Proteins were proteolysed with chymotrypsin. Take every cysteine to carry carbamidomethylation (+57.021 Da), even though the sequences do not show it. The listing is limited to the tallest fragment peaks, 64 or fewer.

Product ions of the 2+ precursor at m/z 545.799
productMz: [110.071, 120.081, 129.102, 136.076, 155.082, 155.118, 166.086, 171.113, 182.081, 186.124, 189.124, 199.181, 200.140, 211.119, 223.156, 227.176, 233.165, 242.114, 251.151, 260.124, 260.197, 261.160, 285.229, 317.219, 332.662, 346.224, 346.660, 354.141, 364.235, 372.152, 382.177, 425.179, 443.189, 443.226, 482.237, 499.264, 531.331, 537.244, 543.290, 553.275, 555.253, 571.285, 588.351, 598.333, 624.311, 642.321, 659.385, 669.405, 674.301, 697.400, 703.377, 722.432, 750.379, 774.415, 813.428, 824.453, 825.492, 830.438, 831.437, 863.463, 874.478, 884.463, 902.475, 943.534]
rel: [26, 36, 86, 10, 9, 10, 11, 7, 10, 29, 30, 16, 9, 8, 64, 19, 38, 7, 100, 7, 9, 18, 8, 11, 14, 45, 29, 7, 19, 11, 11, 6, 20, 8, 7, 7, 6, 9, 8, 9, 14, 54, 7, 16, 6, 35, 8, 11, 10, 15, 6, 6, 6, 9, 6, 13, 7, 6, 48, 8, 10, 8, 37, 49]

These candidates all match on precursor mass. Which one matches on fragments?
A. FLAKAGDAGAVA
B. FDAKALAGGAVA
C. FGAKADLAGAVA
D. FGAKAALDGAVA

Best fit: A
Matched b and y ion counts: 9 for A, 5 for B, 6 for C and 6 for D.

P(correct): 0.99
Assigned peaks: 120.081 Imm-F; 171.113 y2-H2O; 189.124 y2; 233.165 a2; 261.160 b2; 443.226 b10-NH3^2+; 531.331 b5; 588.351 b6; 703.377 b7; 774.415 b8; 813.428 b9-H2O; 830.438 y10; 831.437 b9; 874.478 a10; 884.463 b10-H2O; 902.475 b10